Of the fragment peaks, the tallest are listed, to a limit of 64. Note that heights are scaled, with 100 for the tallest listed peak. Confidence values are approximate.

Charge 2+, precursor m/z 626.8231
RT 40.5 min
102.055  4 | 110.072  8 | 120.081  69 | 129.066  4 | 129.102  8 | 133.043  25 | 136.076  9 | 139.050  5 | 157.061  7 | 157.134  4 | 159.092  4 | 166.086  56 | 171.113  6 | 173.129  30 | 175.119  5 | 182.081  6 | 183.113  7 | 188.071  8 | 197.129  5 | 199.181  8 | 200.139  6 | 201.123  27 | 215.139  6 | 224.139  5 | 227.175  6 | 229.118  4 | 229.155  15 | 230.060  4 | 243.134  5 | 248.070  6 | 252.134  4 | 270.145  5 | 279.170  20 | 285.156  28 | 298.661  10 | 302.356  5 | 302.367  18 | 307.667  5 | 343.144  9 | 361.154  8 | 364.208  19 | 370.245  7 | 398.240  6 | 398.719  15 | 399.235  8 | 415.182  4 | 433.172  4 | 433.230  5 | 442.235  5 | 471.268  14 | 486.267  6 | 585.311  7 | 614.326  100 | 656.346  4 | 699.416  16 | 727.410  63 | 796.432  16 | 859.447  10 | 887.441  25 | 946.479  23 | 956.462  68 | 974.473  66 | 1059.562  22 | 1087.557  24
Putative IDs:
* RLESQLC[+57.0215]SLF - 99%
Mods: carbamidomethylation on C7
Chemical formula: C54H89N15O17S
Theoretical neutral mass: 1251.6282 Da
Precursor mass error: +2.8 ppm
Source protein: ATP-dependent zinc metalloprotease FtsH (ftsH, A0AAN5T7W4)
Location: 465-474
Observed mass: 1251.632 Da
Cleavage: one end was not made by the enzyme
Order not fixed by the main ion series: R1-E3
Marked peaks: 166.086 -> y1, 279.170 -> y2, 399.235 -> b3, 486.267 -> b4, 614.326 -> b5, 307.667 -> b5++, 727.410 -> b6, 364.208 -> b6++, 887.441 -> b7, 974.473 -> b8, 1087.557 -> b9, 298.661 -> b5-H2O++, 956.462 -> b8-H2O, 699.416 -> a6, 859.447 -> a7, 946.479 -> a8, 1059.562 -> a9, 173.129 -> int(SL-CO), 183.113 -> int(SL-H2O), 201.123 -> int(SL), 215.139 -> int(LE-CO), 230.060 -> int(C[+57.0215]S-H2O), 243.134 -> int(LE), 248.070 -> int(C[+57.0215]S), 343.144 -> int(LC[+57.0215]S-H2O), 361.154 -> int(LC[+57.0215]S), 102.055 -> imm E, 120.081 -> imm F, 133.043 -> imm C(cam)

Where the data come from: The material is from Legionella pneumophila. The protein sample was treated with trypsin for digestion. The fragmentation method was HCD, and the measurements were made on Q Exactive.